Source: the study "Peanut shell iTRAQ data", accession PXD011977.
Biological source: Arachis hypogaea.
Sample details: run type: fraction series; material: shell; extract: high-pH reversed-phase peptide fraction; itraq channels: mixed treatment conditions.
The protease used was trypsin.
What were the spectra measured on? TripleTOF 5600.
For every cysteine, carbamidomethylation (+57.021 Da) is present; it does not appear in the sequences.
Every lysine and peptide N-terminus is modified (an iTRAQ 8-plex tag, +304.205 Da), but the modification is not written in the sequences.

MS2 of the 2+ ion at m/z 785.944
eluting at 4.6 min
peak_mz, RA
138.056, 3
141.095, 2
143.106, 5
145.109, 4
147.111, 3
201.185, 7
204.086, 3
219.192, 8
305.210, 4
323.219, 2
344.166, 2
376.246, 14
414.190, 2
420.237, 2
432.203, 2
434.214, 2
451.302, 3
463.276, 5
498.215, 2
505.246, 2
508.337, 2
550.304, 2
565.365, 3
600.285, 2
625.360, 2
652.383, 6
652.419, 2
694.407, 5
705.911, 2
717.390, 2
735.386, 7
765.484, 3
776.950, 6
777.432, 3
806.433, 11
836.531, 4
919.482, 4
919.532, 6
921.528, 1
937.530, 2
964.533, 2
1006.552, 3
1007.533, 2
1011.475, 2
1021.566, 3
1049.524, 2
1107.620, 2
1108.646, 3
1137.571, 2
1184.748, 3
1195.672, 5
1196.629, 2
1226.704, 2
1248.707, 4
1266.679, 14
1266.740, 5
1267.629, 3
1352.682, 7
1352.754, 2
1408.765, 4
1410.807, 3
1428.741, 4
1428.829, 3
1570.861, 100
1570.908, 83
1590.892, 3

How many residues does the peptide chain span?
Number of residues: 11.

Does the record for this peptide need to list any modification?
None to report.

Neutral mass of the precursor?
The neutral mass is 1569.873 Da, from (m/z − 1.00728) × 2.

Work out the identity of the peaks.
508.337 y2, 565.365 y3, 652.383 y4, 765.484 y5, 836.531 y6, 1108.646 y9, 1195.672 y10, 376.246 b1, 463.276 b2, 550.304 b3, 735.386 b5, 806.433 b6, 919.532 b7, 1006.552 b8, 717.390 b5-H2O, 776.950 precursor-H2O^2+, 777.432 precursor-NH3^2+, 1570.908 precursor

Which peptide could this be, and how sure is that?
{"ASSGQAISGGK": 0.99}